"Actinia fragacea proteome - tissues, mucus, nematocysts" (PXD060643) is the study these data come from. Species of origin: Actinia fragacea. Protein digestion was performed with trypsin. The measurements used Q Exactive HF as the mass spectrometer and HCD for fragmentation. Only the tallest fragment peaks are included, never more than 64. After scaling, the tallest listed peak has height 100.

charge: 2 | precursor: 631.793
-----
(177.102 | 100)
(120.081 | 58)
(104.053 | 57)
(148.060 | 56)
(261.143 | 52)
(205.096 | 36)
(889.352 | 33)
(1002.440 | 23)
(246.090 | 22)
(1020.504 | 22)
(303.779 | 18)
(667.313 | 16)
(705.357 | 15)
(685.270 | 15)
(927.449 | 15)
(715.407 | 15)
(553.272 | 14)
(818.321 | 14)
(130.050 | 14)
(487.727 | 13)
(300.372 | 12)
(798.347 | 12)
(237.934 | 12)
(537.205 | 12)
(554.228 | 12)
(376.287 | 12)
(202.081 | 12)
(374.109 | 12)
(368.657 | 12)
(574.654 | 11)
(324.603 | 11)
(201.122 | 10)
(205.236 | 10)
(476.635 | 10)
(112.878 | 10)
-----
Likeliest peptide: GFMNSSGHAILE [secure, 99%]
Monoisotopic mass: 1261.5761 Da
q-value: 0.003
Observed mass: 1261.571 Da
Peptide ends: one end was not made by the enzyme
Annotated peaks:
-----
(177.102 | 100) <a2>
(120.081 | 58) <immonium F>
(104.053 | 57) <immonium M>
(148.060 | 56) <y1>
(261.143 | 52) <y2>
(205.096 | 36) <b2>
(889.352 | 33) <b9>
(1002.440 | 23) <b10>
(246.090 | 22) <internal MN>
(1020.504 | 22) <unassigned>
(303.779 | 18) <unassigned>
(667.313 | 16) <unassigned>
(705.357 | 15) <unassigned>
(685.270 | 15) <unassigned>
(927.449 | 15) <y9>
(715.407 | 15) <unassigned>
(553.272 | 14) <unassigned>
(818.321 | 14) <b8>
(130.050 | 14) <y1-H2O>
(487.727 | 13) <unassigned>
(300.372 | 12) <unassigned>
(798.347 | 12) <unassigned>
(237.934 | 12) <unassigned>
(537.205 | 12) <b5>
(554.228 | 12) <unassigned>
(376.287 | 12) <unassigned>
(202.081 | 12) <internal NS>
(374.109 | 12) <unassigned>
(368.657 | 12) <unassigned>
(574.654 | 11) <unassigned>
(324.603 | 11) <unassigned>
(201.122 | 10) <unassigned>
(205.236 | 10) <unassigned>
(476.635 | 10) <unassigned>
(112.878 | 10) <unassigned>
-----